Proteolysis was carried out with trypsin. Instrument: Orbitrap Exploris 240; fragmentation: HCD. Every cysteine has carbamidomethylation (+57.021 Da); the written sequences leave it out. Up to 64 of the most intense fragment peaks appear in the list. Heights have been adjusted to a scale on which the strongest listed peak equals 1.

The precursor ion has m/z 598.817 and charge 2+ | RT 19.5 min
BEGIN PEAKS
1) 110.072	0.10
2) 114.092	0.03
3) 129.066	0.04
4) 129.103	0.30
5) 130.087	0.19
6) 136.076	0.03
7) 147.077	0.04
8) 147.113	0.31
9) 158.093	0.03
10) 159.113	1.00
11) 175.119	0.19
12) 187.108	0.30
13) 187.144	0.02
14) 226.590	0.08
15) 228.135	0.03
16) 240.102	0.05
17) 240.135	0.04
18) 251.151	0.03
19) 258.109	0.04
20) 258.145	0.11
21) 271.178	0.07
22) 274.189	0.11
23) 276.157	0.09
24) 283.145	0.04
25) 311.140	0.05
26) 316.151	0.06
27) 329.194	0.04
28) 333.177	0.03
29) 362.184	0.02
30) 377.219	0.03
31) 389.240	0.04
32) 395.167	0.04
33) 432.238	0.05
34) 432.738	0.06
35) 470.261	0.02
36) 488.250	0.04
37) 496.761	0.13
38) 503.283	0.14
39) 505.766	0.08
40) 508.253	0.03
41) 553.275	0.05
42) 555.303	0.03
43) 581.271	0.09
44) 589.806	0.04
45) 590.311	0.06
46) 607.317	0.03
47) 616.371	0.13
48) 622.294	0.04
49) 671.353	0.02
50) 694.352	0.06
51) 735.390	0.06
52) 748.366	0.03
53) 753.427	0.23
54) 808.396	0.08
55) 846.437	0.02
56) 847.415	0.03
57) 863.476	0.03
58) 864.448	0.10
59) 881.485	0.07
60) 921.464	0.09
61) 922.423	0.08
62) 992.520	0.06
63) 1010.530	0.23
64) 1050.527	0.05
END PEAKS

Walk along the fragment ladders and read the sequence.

The precursor sits at m/z 598.817 with charge 2+, so the neutral mass is 1195.619 Da.

y series, C-terminal residue first, counted from water plus a proton (19.018):
y1 147.113: +128.095 = K
y2 276.157: +129.044 = E
y3 389.240: +113.083 = L/I
y4 503.283: +114.043 = N
y5 616.371: +113.088 = L/I
y6 753.427: +137.056 = H
y7 881.485: +128.058 = Q
y8 1010.530: +129.045 = E
Remaining mass between the last y ion and MH+: 186.10 = possibly W, or S + V

Reading from the N-terminal end, the b series starts at a proton (1.007):
b2 187.108: +186.101 = possibly S + V
b3 316.151: +129.043 = E
b5 581.271: +265.120 = possibly H + Q
b6 694.352: +113.081 = L/I
b7 808.396: +114.044 = N
b9 1050.527: +242.131 = possibly E + L/I, or K + N
The whole peptide (MH+ - H2O) lies 128.09 above the last b ion, matching K

Putting the steps together: <gap 186.101>EQHLNLEK. This is not a full sequence. Mass does not tell L from I, so L stands for either.

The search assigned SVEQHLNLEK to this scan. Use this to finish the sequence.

186.101: SV, 186.100 by calculation
Total: 1195.620 Da calculated, 1195.619 Da from the precursor.

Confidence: 99%
Interpreted peaks: imm H at 110.072, y1-H2O at 129.103, y1-NH3 at 130.087, y1 at 147.113, a2 at 159.113, b2 at 187.108, int(LN) at 228.135, int(HL) at 251.151, int(EQ) at 258.109, y2-H2O at 258.145, y2 at 276.157, b3 at 316.151, y6 2+ at 377.219, y3 at 389.240, int(EQH) at 395.167, y7-H2O 2+ at 432.238, y7-NH3 2+ at 432.738, int(LNLE) at 470.261, y8-H2O 2+ at 496.761, y4 at 503.283, y8 2+ at 505.766, int(EQHL) at 508.253, a5 at 553.275, y9 2+ at 555.303, b5 at 581.271, parent-H2O 2+ at 589.806, parent-NH3 2+ at 590.311, y5 at 616.371, b6 at 694.352, y6 at 753.427, b7 at 808.396, y7-H2O at 863.476, y7 at 881.485, y8-H2O at 992.520, y8 at 1010.530, b9 at 1050.527